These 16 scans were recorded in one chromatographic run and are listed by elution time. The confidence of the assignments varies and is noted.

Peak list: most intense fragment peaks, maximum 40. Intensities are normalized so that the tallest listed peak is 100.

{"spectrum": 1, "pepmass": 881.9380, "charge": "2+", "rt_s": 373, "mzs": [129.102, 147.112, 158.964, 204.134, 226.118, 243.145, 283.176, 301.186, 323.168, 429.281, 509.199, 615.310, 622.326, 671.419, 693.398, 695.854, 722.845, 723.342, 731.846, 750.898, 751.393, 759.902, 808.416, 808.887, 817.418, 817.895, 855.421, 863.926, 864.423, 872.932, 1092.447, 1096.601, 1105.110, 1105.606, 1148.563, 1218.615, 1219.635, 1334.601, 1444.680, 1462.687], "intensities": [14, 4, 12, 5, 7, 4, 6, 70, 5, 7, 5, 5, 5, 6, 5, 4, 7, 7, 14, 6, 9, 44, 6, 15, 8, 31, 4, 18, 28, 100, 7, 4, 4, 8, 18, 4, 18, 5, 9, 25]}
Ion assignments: 147.112: y1 +K, 204.134: y2 +G, 301.186: y3 +P, 429.281: y4 +K, 671.419: y6 +NK, 1219.635: y11, 759.902: y14++ +GNK, 817.418: y15++ +D, 1092.447: b10, 1334.601: b12 +NK, 1462.687: b13 +K, 731.846: b13++, 808.887: b15++ +PG, 129.102: y1-H2O, 283.176: y3-H2O, 750.898: y14-H2O++, 751.393: y14-NH3++, 808.416: y15-H2O++, 1444.680: b13-H2O, 722.845: b13-H2O++, 872.932: precursor-H2O++, 243.145: internal-NK, 509.199: internal-KE(na)DN, 723.342: b13-H2O++ iso1
Top candidate: EDGNKPGKEDNKKPGK with a sodium ion in place of a proton (+21.982 Da) (unlocalised)
How sure: probable
Other candidates: none found
Protein match: Immunoglobulin G-binding protein A (spa, P38507)

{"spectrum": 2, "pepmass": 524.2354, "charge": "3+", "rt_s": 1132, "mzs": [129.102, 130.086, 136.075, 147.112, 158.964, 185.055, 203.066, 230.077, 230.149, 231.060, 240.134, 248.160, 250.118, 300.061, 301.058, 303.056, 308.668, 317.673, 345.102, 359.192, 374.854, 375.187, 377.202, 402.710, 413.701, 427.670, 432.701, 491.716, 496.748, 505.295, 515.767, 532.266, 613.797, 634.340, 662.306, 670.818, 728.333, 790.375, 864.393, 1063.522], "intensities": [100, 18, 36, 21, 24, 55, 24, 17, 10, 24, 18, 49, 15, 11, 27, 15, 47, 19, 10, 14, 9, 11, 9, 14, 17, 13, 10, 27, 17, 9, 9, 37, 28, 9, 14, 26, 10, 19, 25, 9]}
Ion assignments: 147.112: y1 +K, 248.160: y2 +T, 377.202: y3 +E, 505.295: y4 +K, 634.340: y5 +E, 317.673: y5++, 375.187: y6++ +D, 864.393: y7 +D, 432.701: y7++, 496.748: y8++ +K, 1063.522: y9 +A, 532.266: y9++, 613.797: y10++ +Y, 670.818: y11++ +N, 728.333: y12++ +N(deam), 231.060: b2 +DN(deam), 345.102: b3 +N, 129.102: y1-H2O, 130.086: y1-NH3, 230.149: y2-H2O, 359.192: y3-H2O, 308.668: y5-H2O++, 662.306: y11-NH3++, 203.066: a2, 230.077: internal-N(deam)N, 136.075: Y immonium
Top candidate: DN(deam)NYAKDDEKETK
How sure: probable
Other candidates: none found
Molecular formula: C64H99N17O29
Theoretical neutral mass: 1569.6795 Da

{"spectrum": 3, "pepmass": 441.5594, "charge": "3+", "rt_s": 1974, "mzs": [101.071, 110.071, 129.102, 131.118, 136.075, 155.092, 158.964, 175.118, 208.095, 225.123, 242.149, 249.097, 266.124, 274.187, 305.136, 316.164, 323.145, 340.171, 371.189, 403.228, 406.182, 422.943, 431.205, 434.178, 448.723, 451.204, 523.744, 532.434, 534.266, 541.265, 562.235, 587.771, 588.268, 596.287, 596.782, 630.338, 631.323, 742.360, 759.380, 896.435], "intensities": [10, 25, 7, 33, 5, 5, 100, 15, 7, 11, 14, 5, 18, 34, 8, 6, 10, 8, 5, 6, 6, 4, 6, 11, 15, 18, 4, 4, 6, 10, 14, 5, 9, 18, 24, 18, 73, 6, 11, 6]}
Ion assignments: 175.118: y1 +R, 274.187: y2 +V, 403.228: y3 +Q(deam), 534.266: y4 +M, 631.323: y5 +P, 316.164: y5++, 759.380: y6 +Q, 896.435: y7 +H, 448.723: y7++, 541.265: y9++ +GQ, 242.149: b2 +LQ, 742.360: y6-NH3, 596.782: y10-NH3++, 225.123: b2-NH3, 266.124: internal-QH, 323.145: internal-GQH, 451.204: internal-QGQH, 101.071: Q immonium, 110.071: H immonium
Top candidate: LQGQHQPMQ(deam)VR
How sure: secure
Other candidates: none found
Molecular formula: C55H91N19O17S
Theoretical neutral mass: 1321.6561 Da

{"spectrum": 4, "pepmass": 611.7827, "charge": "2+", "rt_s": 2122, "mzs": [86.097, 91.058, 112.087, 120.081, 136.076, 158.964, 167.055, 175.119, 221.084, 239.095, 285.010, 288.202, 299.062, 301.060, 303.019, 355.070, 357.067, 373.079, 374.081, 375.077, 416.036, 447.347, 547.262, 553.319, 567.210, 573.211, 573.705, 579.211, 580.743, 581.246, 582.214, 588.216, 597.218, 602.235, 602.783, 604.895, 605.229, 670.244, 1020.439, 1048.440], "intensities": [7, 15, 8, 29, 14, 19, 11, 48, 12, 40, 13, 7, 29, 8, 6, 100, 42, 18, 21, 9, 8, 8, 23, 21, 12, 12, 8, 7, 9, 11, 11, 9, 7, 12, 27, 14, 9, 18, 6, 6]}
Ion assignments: -
Top candidate: no confident match

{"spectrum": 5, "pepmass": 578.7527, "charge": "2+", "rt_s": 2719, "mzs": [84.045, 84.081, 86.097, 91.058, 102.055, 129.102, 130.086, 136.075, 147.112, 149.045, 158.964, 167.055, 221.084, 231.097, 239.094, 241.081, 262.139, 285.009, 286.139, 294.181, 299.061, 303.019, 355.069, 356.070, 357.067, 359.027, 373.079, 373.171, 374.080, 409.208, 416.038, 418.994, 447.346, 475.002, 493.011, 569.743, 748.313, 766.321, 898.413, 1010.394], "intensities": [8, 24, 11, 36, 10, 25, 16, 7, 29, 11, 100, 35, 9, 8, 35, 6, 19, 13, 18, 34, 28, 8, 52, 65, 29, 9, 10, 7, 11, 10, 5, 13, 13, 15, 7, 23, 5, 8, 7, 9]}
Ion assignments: 147.112: y1 +K, 262.139: y2 +D, 898.413: y8, 766.321: b7, 1010.394: b9 +ED, 129.102: y1-H2O, 130.086: y1-NH3, 373.171: y3-H2O, 241.081: b2-H2O, 748.313: b7-H2O, 102.055: a1, 231.097: a2, 569.743: precursor-H2O++, 84.045: E-H2O immonium, 84.081: K-NH3 immonium, 86.097: L/I immonium
Top candidate: EEGTLVDEDK with a sodium ion in place of a proton (+21.982 Da) (unlocalised)
How sure: uncertain
Other candidates: none found

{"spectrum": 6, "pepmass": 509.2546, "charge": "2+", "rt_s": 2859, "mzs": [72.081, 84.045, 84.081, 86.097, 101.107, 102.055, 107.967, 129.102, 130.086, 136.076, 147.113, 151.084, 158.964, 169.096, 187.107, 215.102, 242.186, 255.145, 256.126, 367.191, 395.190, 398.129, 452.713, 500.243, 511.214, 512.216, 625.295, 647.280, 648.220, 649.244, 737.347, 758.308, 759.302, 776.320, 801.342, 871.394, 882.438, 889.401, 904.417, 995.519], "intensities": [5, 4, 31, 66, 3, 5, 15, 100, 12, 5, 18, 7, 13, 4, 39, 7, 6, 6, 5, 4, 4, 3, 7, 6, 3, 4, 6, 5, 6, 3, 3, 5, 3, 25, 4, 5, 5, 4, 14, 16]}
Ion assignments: 147.113: y1 +K, 647.280: y4 +WYE(na), 776.320: y5 +E, 889.401: y6 +L, 242.186: b2 +KL, 871.394: b6, 129.102: y1-H2O, 130.086: y1-NH3, 758.308: y5-H2O, 101.107: a1, 500.243: precursor-H2O++, 84.045: E-H2O immonium, 84.081: K-NH3 immonium, 86.097: L/I immonium, 102.055: E immonium, 136.076: Y immonium
Top candidate: KLEWYEK plus a sodium ion in place of a proton (+21.982 Da), site not determined
How sure: probable
Other candidates: none found

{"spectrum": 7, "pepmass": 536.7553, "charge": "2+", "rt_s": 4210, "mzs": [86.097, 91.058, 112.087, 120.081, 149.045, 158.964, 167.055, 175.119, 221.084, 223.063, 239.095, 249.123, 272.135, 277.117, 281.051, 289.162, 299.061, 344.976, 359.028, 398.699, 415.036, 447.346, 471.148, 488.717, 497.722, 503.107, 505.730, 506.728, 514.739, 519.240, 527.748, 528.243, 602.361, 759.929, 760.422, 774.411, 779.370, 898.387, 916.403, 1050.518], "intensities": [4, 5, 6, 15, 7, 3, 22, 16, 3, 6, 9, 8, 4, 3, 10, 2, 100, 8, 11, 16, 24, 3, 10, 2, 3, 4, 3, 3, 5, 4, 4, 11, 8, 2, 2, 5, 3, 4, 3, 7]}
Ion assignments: 175.119: y1 +R, 289.162: y2 +N, 602.361: y5 +TLV, 774.411: y7 +GD, 471.148: b4, 898.387: b8, 272.135: y2-NH3, 527.748: precursor-H2O++, 528.243: precursor-NH3++, 86.097: L/I immonium, 112.087: R-NH3 immonium, 120.081: F immonium
Top candidate: FEGDTLVNR with a sodium ion in place of a proton (+21.982 Da) (unlocalised)
How sure: probable
Other candidates: none found
Protein match: Green fluorescent protein (GFP, P42212)
Location: 114-122

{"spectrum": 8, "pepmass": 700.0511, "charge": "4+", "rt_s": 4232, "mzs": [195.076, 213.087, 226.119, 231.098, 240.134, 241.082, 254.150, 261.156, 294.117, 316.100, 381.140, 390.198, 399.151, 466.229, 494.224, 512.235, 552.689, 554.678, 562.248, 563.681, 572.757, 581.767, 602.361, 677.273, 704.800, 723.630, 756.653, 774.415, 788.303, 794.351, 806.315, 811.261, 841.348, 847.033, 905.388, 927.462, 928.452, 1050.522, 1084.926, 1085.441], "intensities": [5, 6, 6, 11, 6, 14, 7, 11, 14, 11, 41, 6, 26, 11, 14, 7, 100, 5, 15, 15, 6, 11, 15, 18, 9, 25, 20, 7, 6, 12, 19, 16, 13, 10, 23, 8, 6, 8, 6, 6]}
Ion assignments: 261.156: y2 +NK, 390.198: y3 +E, 562.248: y5 +GD, 677.273: y6 +N(deam), 806.315: y7 +E, 905.388: y8 +V, 581.767: y10++ +EK, 704.800: y12++ +MD, 841.348: y15++ +GTD, 723.630: y19+++, 756.653: y20+++ +V, 794.351: y21+++ +L, 847.033: y23+++ +GT, 788.303: y7-H2O, 572.757: y10-H2O++, 241.082: b2-H2O, 399.151: b4-H2O, 512.235: b5-H2O, 231.098: a2
Top candidate: EEGTLVDEDKGTDMDEKVEN(deam)GDENK
How sure: secure
Other candidates: none found
Molecular formula: C111H177N29O53S
Theoretical neutral mass: 2796.1767 Da

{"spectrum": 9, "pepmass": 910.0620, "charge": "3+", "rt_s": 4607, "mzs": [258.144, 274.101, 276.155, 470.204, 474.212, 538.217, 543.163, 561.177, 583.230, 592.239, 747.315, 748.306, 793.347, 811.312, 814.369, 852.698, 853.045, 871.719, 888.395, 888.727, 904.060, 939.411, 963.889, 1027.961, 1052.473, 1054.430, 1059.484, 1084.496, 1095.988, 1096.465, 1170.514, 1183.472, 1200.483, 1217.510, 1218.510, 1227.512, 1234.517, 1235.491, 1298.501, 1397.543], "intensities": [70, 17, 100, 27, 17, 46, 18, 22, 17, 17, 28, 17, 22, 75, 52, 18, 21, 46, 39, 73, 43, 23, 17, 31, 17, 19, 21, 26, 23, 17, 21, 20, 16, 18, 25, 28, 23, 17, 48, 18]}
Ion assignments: 276.155: y2 +EK, 538.217: y4 +M(ox)D, 811.312: y7 +GTD, 939.411: y8 +K, 470.204: y8++, 1054.430: y9 +D, 1183.472: y10 +E, 592.239: y10++, 1298.501: y11 +D, 1027.961: y18++, 1084.496: y19++ +I, 1170.514: y21++ +GD, 814.369: y22+++ +T, 871.719: y24+++ +GN(deam), 561.177: b6, 1218.510: b12, 1095.988: b21++, 258.144: y2-H2O, 583.230: y10-H2O++, 747.315: y13-NH3++, 543.163: b6-H2O, 1200.483: b12-H2O, 888.727: precursor-CH4SO+++, 904.060: precursor-H2O+++, 274.101: internal-GN(deam)T
Top candidate: DGN(deam)TGDIKEEGTLVDEDKGTDM(ox)DEK
How sure: probable
Other candidates: none found
Molecular formula: C108H174N28O52S
Theoretical neutral mass: 2727.1553 Da

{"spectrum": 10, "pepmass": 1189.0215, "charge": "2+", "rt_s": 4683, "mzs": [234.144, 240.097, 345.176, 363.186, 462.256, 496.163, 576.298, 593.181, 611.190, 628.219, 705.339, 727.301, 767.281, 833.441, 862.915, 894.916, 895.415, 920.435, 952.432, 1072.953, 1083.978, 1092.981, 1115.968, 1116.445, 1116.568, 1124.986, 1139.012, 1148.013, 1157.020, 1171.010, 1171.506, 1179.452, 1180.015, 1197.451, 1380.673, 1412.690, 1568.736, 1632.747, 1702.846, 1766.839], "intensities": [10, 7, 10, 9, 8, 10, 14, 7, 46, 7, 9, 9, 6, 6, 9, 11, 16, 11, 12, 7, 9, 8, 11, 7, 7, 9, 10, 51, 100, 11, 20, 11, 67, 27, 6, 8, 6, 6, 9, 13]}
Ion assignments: 234.144: y2 +SK, 363.186: y3 +E, 462.256: y4 +V, 576.298: y5 +N, 705.339: y6 +E, 833.441: y7 +K, 1766.839: y16, 496.163: b4, 611.190: b5 +D, 767.281: b7 +GV, 1197.451: b11, 1115.968: b20++, 345.176: y3-H2O, 1702.846: y16-CH4SO, 240.097: b2-H2O, 593.181: b5-H2O, 1179.452: b11-H2O, 1157.020: precursor-CH4SO++, 1180.015: precursor-H2O++
Top candidate: EQTDDGVSVEDTVM(ox)KENVESK with a sodium ion in place of a proton (+21.982 Da); the site is not settled
How sure: probable
Other candidates: none found

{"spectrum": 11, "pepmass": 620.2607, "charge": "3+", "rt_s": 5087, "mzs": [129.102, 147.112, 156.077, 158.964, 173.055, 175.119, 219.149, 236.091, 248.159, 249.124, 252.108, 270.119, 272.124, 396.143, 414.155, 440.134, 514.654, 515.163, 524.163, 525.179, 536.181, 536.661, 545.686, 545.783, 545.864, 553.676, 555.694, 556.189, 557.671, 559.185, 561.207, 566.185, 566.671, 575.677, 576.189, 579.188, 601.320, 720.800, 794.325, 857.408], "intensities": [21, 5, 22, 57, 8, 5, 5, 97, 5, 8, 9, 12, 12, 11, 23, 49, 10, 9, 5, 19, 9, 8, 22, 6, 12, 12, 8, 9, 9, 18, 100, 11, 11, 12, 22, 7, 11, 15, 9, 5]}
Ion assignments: 156.077: y1 +H, 270.119: y2 +N, 857.408: y7, 720.800: y12++, 794.325: y13++ +F, 173.055: b2 +GD, 272.124: b3 +V, 252.108: y2-H2O, 561.207: b10-H2O++
Top candidate: GDVFTC[+45.9877]SVM[+15.9949]HEALHNH
How sure: favoured
Other candidates: none found

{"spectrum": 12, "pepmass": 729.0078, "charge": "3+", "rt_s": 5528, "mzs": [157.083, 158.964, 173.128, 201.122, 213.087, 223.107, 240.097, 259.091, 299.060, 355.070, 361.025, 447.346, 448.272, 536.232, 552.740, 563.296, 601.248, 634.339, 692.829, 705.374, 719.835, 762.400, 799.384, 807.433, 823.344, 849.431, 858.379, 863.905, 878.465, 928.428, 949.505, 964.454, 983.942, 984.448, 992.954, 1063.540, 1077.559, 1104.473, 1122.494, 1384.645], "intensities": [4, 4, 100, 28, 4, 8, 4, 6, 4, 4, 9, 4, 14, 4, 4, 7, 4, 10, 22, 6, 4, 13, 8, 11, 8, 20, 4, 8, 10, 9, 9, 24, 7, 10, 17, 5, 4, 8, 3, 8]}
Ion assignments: -
Top candidate: unknown

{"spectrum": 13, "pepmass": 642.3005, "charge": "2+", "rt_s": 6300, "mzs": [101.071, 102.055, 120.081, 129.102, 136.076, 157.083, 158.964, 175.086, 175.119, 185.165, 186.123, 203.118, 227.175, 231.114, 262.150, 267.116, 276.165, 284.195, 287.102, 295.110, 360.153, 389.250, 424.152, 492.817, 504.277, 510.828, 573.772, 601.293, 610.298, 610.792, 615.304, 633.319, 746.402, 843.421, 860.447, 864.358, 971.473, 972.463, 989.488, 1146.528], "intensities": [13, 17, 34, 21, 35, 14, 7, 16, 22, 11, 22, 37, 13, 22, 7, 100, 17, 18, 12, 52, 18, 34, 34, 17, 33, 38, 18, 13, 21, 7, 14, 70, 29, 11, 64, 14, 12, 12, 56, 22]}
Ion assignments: 175.119: y1 +R, 276.165: y2 +T, 389.250: y3 +I, 504.277: y4 +D, 633.319: y5 +E, 746.402: y6 +I, 860.447: y7 +N, 989.488: y8 +E, 295.110: b2 +M(ox)F, 424.152: b3 +E, 615.304: y5-H2O, 843.421: y7-NH3, 971.473: y8-H2O, 972.463: y8-NH3, 231.114: b2-CH4SO, 360.153: b3-CH4SO, 267.116: a2, 610.298: precursor-CH4SO++, 102.055: E immonium, 120.081: F immonium
Top candidate: M(ox)FENIEDITR
How sure: secure
Other candidates: none found
Molecular formula: C54H86N14O20S
Theoretical neutral mass: 1282.5864 Da
Protein match: 11-beta-hydroxysteroid dehydrogenase 1A (HSD1, P0DKC5)
Location: 140-149
Termini: one end was not made by the enzyme

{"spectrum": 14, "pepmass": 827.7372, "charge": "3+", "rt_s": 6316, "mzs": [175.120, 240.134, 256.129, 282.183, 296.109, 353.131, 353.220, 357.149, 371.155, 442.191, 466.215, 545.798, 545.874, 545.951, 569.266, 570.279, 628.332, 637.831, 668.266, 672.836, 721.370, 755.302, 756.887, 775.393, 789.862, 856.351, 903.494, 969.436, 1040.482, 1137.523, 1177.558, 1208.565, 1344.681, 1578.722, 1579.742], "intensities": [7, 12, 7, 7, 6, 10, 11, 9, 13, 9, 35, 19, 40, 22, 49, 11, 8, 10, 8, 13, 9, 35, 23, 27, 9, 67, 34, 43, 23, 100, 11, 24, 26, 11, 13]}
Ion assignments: 296.109: y2 +C[+45.9877]K, 353.131: y3 +G, 466.215: y4 +L, 668.266: y6 +SD, 755.302: y7 +S, 856.351: y8 +T, 969.436: y9 +I, 1040.482: y10 +A, 1137.523: y11 +P, 569.266: y11++, 1208.565: y12 +A, 1578.722: y16, 789.862: y16++, 628.332: b5, 775.393: b6 +F, 903.494: b7 +K, 1344.681: b12, 672.836: b12++, 721.370: b13++ +P, 756.887: b14++ +A, 240.134: b2-H2O, 353.220: b3-H2O, 256.129: internal-PAS, 282.183: internal-PAI, 371.155: internal-PASD, 442.191: internal-PASDA
Top candidate: KELQEFKPASDAPAITSSDLGC[+45.9877]K
How sure: probable
Other candidates: none found

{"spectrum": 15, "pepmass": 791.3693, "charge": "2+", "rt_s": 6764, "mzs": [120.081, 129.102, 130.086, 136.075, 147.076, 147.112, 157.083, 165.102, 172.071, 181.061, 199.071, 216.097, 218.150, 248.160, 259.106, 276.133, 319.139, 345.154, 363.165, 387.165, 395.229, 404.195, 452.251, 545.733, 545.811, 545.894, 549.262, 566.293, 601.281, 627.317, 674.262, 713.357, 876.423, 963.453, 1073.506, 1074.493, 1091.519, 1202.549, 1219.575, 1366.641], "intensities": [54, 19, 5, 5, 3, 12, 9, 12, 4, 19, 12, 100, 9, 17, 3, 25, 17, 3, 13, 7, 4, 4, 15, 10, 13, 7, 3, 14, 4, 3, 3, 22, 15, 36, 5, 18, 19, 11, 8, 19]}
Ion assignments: 147.112: y1 +K, 248.160: y2 +T, 395.229: y3 +F, 452.251: y4 +G, 566.293: y5 +N, 713.357: y6 +F, 876.423: y7 +Y, 963.453: y8 +S, 1091.519: y9 +Q, 1219.575: y10 +Q, 1366.641: y11 +F, 216.097: b2 +SQ, 363.165: b3 +F, 129.102: y1-H2O, 130.086: y1-NH3, 549.262: y5-NH3, 1073.506: y9-H2O, 1074.493: y9-NH3, 1202.549: y10-NH3, 199.071: b2-NH3, 345.154: b3-H2O, 601.281: b5-H2O, 172.071: internal-NG, 276.133: internal-QF, 319.139: internal-FNG, 404.195: internal-QFQ, 120.081: F immonium, 136.075: Y immonium
Top candidate: SQFQQSYFNGFTK
How sure: secure
Other candidates: none found
Molecular formula: C73H100N18O22
Theoretical neutral mass: 1580.7260 Da
Termini: one end was not made by the enzyme

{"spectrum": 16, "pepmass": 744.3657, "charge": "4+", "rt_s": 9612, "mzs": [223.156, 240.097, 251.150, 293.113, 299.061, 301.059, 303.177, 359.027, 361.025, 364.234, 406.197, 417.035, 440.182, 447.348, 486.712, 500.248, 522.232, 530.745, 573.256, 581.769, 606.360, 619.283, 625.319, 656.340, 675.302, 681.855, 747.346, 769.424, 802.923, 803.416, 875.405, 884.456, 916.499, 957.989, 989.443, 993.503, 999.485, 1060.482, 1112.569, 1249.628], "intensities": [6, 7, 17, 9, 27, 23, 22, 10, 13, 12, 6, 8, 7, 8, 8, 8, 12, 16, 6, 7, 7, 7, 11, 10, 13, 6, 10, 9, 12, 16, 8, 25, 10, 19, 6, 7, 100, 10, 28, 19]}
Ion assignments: 303.177: y2 +QR, 675.302: y5 +NEE, 999.485: y8 +PNL, 500.248: y8++, 1112.569: y9 +L, 1249.628: y10 +H, 625.319: y10++, 681.855: y11++ +L, 802.923: y13++ +EI, 884.456: y14++ +Y, 957.989: y15++ +F, 993.503: y16++ +A, 619.283: b4, 875.405: b6 +QQ, 989.443: b7 +N, 1060.482: b8 +A, 530.745: b8++, 486.712: b7-NH3++, 522.232: b8-NH3++, 223.156: internal-LH-CO, 251.150: internal-LH, 293.113: internal-YE, 364.234: internal-ILH, 406.197: internal-YEI, 440.182: internal-FYE
Top candidate: FNK(succ)EQQNAFYEILHLPNLNEEQR
How sure: favoured
Other candidates: none found

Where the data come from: Organism: Arabidopsis thaliana. Sample details: material: seedling nuclei; time: 10 days old; genotype: DEK3 T313D-GFP (phospho-mimic); treatment: GFP immunoprecipitation; extract: anti-GFP pull-down of cross-linked nuclear extract. Proteins were proteolysed with trypsin. Instrument used: Q Exactive. Fragmentation used: HCD.